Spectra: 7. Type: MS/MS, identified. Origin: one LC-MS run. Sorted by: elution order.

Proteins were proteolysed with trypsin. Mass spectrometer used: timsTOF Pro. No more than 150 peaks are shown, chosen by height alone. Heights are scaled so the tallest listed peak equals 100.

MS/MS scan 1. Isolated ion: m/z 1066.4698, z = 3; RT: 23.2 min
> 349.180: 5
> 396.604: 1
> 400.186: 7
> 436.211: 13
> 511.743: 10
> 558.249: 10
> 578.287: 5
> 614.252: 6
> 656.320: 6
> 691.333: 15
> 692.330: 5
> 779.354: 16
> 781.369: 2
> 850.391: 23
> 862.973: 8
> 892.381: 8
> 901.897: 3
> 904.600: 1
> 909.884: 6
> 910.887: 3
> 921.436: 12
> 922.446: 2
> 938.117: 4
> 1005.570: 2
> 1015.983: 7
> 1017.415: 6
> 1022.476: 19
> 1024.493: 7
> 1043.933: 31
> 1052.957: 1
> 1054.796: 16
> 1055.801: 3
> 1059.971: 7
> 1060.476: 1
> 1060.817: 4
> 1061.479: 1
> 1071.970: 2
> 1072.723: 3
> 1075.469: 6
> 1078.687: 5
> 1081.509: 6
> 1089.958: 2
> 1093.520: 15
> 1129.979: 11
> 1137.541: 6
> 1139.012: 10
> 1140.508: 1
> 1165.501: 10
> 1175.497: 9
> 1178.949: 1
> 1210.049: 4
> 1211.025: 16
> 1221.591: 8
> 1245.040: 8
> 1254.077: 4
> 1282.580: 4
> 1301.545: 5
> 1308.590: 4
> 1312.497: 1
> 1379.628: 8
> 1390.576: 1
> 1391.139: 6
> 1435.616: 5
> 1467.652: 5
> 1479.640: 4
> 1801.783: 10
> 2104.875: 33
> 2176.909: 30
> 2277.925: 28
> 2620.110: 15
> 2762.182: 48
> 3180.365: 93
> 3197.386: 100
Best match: AASTSSASSSSRSNSEAYSASQATAASNAASSSR - fairly confident
Molecular formula: C122H201N43O58 | Intensity explained: 58%
What each peak is: 349.18 -> y3, 400.19 -> b5-H2O, 436.21 -> y4, 511.74 -> y11²⁺, 558.25 -> b7-H2O, 578.29 -> y6, 779.35 -> y8, 850.39 -> y9, 909.88 -> b19²⁺, 921.44 -> y10, 922.45 -> y10 M+1, 1022.48 -> y11, 1043.93 -> b22-H2O²⁺, 1052.96 -> b22²⁺, 1060.82 -> p-NH3³⁺, 1093.52 -> y12, 1129.98 -> b24-H2O²⁺, 1137.54 -> y23²⁺, 1139.01 -> b24²⁺, 1165.50 -> b25-H2O²⁺, 1210.05 -> b26²⁺, 1221.59 -> y13, 1245.04 -> b27-NH3²⁺, 1301.55 -> b28-H2O²⁺, 1308.59 -> y14, 1379.63 -> y15, 1479.64 -> b16-H2O, 1801.78 -> b19-NH3, 2104.88 -> b22, 2620.11 -> b28, 2762.18 -> b30, 3197.39 -> p

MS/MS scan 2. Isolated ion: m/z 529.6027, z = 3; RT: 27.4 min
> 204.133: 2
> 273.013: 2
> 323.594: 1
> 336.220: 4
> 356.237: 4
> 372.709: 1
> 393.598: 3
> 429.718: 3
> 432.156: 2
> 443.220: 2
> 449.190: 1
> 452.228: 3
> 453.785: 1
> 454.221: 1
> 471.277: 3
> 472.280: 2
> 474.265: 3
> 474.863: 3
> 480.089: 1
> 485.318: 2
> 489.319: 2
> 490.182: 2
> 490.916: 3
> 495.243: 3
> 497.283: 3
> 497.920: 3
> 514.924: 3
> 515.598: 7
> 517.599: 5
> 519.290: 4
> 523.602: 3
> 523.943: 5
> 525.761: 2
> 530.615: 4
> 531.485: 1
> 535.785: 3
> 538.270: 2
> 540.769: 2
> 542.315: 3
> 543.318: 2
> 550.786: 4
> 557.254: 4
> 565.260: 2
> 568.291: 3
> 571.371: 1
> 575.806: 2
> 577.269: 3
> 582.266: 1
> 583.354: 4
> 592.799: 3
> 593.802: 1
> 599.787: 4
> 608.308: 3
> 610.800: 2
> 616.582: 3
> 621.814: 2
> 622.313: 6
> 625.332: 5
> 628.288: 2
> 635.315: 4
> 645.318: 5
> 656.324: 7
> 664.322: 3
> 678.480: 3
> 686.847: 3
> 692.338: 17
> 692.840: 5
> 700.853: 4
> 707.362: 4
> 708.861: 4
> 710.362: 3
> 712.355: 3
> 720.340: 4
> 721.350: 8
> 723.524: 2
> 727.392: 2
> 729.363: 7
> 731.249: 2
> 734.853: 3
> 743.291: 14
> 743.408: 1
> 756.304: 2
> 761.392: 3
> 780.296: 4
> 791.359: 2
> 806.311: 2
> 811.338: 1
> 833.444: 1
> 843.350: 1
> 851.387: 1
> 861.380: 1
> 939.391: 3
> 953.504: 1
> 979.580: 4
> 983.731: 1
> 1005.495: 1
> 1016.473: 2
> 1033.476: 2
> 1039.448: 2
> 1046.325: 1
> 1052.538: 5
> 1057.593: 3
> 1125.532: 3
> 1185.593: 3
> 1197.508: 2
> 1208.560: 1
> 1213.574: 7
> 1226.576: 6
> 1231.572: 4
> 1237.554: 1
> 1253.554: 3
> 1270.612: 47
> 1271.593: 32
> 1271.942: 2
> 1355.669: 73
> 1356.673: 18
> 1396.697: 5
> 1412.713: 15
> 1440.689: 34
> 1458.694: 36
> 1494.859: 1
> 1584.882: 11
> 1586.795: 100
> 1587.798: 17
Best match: TLTRRDC[+57.0215]FYGIGK - fairly confident
Molecular formula: C69H111N21O20S | Intensity explained: 34%
What each peak is: 204.13 -> y2, 443.22 -> b7-H2O²⁺, 452.23 -> b7²⁺, 523.60 -> p-H2O³⁺, 523.94 -> p-NH3³⁺, 525.76 -> b8²⁺, 686.85 -> y11²⁺, 692.34 -> b11²⁺, 692.84 -> b11²⁺ M+1, 712.36 -> b12-NH3²⁺, 743.41 -> b6, 1033.48 -> b8-NH3, 1213.57 -> b9, 1253.55 -> b10-NH3, 1270.61 -> b10, 1355.67 -> y11-NH3, 1356.67 -> y11-NH3 M+1, 1412.71 -> a12, 1440.69 -> b12

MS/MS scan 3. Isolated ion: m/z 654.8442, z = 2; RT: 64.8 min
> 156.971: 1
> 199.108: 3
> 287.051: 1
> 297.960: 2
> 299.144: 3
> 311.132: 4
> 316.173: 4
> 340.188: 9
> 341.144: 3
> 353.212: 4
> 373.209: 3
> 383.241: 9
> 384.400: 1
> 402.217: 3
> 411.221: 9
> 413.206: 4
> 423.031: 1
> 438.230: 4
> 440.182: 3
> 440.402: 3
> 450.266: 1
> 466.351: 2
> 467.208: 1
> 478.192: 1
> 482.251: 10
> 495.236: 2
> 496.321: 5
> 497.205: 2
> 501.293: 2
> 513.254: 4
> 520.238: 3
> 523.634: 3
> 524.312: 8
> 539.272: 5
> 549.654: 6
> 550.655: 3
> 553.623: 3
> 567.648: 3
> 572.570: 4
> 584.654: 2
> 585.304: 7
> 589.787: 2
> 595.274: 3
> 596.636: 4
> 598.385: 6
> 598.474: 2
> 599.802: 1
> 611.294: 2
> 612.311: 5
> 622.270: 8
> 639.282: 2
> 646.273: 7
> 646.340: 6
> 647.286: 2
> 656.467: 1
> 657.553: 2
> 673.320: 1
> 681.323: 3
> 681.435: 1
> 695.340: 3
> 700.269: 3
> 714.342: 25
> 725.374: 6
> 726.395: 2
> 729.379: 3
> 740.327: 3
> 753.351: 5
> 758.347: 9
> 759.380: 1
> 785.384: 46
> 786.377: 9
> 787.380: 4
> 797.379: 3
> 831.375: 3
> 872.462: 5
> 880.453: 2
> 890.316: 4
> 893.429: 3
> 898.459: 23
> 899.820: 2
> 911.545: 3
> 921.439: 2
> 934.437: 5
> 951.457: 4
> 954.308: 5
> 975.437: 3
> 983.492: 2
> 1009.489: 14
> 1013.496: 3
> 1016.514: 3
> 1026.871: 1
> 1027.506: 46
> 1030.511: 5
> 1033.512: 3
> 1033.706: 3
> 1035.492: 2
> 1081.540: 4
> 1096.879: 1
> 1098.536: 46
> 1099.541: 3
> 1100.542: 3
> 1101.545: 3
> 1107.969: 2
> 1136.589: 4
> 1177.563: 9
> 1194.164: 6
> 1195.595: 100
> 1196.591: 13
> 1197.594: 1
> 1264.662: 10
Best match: LPAELAEFYGAK - confident
Molecular formula: C62H93N13O18 | Intensity explained: 56%
What each peak is: 411.22 -> b4, 438.23 -> y4, 440.18 -> int(EFY), 524.31 -> b5, 585.30 -> y5, 589.79 -> y11-NH3²⁺, 646.34 -> p-NH3²⁺, 714.34 -> y6, 785.38 -> y7, 880.45 -> y8-H2O, 898.46 -> y8, 1009.49 -> y9-H2O, 1016.51 -> b9-H2O, 1027.51 -> y9, 1081.54 -> y10-NH3, 1098.54 -> y10, 1099.54 -> y10 M+1, 1100.54 -> y10 M+2, 1101.55 -> y10 M+3, 1177.56 -> y11-H2O, 1195.60 -> y11, 1196.59 -> y11 M+1, 1197.59 -> y11 M+2

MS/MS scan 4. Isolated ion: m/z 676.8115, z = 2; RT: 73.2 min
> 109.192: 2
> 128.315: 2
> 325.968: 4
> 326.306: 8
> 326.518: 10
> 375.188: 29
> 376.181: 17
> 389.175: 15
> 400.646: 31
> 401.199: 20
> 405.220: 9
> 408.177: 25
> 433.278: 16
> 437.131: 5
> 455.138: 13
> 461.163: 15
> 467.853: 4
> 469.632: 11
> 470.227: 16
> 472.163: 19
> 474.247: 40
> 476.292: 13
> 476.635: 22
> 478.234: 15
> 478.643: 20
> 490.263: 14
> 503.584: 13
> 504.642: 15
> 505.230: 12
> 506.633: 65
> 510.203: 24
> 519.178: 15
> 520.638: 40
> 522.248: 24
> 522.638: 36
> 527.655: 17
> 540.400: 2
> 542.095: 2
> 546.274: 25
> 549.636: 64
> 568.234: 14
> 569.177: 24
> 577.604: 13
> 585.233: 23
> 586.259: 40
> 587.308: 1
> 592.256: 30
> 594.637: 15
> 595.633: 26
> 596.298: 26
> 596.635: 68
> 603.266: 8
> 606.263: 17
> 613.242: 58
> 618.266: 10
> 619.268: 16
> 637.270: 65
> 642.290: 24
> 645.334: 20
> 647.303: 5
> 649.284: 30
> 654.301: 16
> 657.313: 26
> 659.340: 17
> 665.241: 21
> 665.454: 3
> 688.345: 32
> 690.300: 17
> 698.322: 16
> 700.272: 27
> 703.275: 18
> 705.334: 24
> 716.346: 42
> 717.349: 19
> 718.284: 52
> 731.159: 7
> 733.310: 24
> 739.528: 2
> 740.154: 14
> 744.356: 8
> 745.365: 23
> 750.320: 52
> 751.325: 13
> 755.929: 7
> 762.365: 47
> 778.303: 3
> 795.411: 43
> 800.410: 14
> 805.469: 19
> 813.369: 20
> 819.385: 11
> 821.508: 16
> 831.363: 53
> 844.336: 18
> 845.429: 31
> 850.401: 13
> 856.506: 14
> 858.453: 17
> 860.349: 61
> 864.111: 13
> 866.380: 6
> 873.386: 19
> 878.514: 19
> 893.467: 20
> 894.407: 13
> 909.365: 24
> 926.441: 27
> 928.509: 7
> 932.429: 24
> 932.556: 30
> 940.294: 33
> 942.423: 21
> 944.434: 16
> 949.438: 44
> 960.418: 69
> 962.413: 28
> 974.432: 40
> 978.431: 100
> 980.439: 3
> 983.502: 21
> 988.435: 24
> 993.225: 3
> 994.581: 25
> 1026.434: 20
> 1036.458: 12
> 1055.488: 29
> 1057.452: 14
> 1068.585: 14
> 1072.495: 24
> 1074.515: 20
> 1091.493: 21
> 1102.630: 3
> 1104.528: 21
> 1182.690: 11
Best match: LSEGSEIDFLGGE - fairly confident
Molecular formula: C58H89N13O24 | Intensity explained: 17%
What each peak is: 375.19 -> y4, 522.25 -> y5, 603.27 -> b6, 619.27 -> y6-H2O, 637.27 -> y6, 688.35 -> a7, 698.32 -> b7-H2O, 716.35 -> b7, 717.35 -> b7 M+1, 813.37 -> b8-H2O, 831.36 -> b8, 960.42 -> b9-H2O, 978.43 -> b9, 1091.49 -> b10

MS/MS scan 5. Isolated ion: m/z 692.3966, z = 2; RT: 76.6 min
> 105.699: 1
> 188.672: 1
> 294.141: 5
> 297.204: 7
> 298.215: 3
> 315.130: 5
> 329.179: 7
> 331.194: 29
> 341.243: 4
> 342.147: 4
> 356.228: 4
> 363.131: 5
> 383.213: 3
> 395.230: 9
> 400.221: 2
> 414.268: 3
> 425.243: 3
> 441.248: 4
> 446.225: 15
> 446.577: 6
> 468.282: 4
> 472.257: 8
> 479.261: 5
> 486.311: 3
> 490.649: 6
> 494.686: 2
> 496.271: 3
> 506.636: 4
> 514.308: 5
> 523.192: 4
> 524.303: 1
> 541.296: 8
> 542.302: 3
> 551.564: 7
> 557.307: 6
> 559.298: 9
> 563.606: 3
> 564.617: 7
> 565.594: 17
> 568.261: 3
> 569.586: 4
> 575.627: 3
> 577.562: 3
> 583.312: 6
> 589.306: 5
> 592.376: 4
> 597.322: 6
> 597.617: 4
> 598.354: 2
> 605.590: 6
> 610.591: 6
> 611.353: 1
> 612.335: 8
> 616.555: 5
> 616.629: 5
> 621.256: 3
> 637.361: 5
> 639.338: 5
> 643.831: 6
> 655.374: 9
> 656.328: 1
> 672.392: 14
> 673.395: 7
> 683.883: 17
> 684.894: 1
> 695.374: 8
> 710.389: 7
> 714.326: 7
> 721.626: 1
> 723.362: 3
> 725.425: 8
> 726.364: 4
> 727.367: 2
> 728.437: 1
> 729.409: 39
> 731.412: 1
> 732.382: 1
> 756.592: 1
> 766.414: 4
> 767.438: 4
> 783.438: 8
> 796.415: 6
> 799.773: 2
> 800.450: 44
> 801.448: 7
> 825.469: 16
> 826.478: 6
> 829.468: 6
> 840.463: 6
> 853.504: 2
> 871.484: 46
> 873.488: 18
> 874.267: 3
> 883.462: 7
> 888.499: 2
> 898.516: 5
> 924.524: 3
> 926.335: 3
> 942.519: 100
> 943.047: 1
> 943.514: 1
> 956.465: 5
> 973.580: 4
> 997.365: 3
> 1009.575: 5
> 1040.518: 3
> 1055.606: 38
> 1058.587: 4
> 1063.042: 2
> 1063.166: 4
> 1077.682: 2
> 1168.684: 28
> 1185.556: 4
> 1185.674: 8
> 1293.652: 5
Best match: TNILAAAGLLDPSK - confident
Molecular formula: C61H106N16O20 | Intensity explained: 54%
What each peak is: 329.18 -> b3, 331.19 -> y3, 425.24 -> b4-NH3, 446.23 -> y4, 496.27 -> b5-NH3, 541.30 -> y5-H2O, 542.30 -> y5-H2O M+1, 559.30 -> y5, 637.36 -> b7-H2O, 655.37 -> b7, 672.39 -> y6, 673.40 -> y6 M+1, 683.88 -> p-NH3²⁺, 695.37 -> b8-NH3, 729.41 -> y7, 800.45 -> y8, 801.45 -> y8 M+1, 825.47 -> b9, 826.48 -> b9 M+1, 871.48 -> y9, 924.52 -> y10-H2O, 942.52 -> y10, 943.51 -> y10 M+1, 1055.61 -> y11, 1168.68 -> y12

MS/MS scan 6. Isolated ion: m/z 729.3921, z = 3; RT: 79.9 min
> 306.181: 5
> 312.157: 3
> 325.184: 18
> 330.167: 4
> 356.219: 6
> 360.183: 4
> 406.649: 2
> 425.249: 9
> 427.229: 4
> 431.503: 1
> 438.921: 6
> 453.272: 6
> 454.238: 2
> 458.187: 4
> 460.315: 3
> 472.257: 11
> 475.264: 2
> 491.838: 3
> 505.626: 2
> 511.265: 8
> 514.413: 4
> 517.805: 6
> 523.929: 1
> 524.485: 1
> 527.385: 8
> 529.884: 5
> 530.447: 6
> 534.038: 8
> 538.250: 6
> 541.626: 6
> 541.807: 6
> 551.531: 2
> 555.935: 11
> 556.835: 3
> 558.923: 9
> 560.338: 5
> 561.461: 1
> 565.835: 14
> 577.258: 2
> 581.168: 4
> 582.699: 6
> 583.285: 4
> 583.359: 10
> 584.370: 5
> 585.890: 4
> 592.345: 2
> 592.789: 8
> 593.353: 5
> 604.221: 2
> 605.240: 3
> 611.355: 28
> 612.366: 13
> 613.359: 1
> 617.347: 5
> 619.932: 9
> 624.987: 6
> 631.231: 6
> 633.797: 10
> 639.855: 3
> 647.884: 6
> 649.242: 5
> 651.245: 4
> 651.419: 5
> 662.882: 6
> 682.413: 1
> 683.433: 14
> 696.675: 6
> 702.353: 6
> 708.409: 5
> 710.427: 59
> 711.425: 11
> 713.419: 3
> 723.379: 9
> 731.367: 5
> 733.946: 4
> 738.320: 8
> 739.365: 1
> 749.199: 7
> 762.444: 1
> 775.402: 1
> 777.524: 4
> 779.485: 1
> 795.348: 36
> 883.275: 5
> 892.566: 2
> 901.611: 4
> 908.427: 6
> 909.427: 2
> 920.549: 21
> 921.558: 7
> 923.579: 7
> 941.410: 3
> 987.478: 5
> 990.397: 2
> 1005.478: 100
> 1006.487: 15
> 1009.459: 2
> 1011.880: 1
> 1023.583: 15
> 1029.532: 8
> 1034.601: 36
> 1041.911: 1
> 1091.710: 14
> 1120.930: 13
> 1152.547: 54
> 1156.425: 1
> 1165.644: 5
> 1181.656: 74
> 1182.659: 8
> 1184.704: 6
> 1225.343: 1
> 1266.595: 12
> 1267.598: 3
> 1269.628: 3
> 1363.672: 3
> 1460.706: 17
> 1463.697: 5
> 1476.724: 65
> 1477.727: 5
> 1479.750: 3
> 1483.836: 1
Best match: RLGANVVPINFPIGAEDEFK - fairly confident
Molecular formula: C100H156N26O29 | Intensity explained: 58%
What each peak is: 306.18 -> b6²⁺, 325.18 -> int(PIN), 517.81 -> b10²⁺, 538.25 -> y4, 583.36 -> a6, 593.35 -> b6-H2O, 611.36 -> b6, 633.80 -> y11²⁺, 639.86 -> b12²⁺, 710.43 -> b7, 711.43 -> b7 M+1, 723.38 -> p-H2O³⁺, 738.32 -> y6, 795.35 -> y7, 892.57 -> a9, 908.43 -> y8, 909.43 -> y8 M+1, 920.55 -> b9, 921.56 -> b9 M+1, 987.48 -> y9-H2O, 1005.48 -> y9, 1006.49 -> y9 M+1, 1034.60 -> b10, 1152.55 -> y10, 1181.66 -> b11, 1182.66 -> b11 M+1, 1266.60 -> y11, 1267.60 -> y11 M+1, 1476.72 -> y13, 1477.73 -> y13 M+1

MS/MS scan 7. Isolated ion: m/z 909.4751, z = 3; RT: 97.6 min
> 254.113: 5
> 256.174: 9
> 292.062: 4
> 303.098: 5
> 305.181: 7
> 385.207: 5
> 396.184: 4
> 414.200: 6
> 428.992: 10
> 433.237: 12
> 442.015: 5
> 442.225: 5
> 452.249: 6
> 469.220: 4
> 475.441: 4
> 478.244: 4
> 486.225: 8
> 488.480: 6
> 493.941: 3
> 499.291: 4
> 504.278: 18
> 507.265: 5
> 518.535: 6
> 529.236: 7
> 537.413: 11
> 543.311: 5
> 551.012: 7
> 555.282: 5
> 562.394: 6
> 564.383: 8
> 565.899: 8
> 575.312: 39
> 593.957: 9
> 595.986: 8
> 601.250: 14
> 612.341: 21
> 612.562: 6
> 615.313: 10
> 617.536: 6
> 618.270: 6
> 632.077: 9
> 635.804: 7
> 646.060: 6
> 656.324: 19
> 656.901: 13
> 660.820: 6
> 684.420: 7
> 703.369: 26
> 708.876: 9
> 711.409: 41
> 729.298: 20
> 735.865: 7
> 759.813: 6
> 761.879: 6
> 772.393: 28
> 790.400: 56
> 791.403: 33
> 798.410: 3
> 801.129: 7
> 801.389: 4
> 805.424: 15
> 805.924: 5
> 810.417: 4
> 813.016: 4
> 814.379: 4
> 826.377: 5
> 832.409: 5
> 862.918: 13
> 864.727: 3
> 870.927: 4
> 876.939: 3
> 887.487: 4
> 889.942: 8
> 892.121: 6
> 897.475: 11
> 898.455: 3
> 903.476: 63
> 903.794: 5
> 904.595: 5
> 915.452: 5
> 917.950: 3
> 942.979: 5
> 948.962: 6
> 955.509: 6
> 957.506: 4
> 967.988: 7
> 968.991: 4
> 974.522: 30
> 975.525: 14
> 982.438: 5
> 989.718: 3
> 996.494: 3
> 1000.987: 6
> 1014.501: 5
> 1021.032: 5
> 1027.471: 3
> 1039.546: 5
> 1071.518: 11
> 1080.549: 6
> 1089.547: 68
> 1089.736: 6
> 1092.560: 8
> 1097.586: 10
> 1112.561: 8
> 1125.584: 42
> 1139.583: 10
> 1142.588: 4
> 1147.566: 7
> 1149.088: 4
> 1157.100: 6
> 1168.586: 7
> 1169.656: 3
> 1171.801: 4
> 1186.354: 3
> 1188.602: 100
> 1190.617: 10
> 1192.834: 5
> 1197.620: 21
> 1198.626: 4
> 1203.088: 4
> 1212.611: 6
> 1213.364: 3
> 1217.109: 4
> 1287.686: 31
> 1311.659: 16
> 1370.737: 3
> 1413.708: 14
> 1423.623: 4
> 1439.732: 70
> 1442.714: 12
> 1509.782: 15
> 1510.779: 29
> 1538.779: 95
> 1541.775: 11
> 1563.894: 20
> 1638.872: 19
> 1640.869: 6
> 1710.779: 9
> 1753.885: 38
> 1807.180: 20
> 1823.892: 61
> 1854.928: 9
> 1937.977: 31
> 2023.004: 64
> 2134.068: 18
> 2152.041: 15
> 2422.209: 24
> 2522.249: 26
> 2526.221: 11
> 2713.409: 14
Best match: VRVDAAVADDIADQVVDAISQAAQTGK - confident
Molecular formula: C114H192N34O43 | Intensity explained: 51%
What each peak is: 256.17 -> b2, 305.18 -> y3, 385.21 -> int(VVDA), 433.24 -> y4, 442.23 -> int(DQVV), 452.25 -> y9²⁺, 504.28 -> y5, 575.31 -> y6, 612.34 -> b6, 656.32 -> b13²⁺, 703.37 -> y7, 711.41 -> b7, 772.39 -> y8-H2O, 790.40 -> y8, 791.40 -> y8 M+1, 810.42 -> b16-H2O²⁺, 876.94 -> b17²⁺, 897.48 -> b9, 903.48 -> y9, 903.79 -> p-NH3³⁺, 915.45 -> y18²⁺, 957.51 -> y10-NH3, 974.52 -> y10, 975.53 -> y10 M+1, 1071.52 -> y11-H2O, 1089.55 -> y11, 1097.59 -> a11, 1125.58 -> b11, 1147.57 -> b23²⁺, 1188.60 -> y12, 1203.09 -> b24-NH3²⁺, 1287.69 -> y13, 1311.66 -> b13, 1510.78 -> a15, 1538.78 -> b15, 1823.89 -> b18, 2134.07 -> b21-H2O, 2152.04 -> b21, 2422.21 -> b24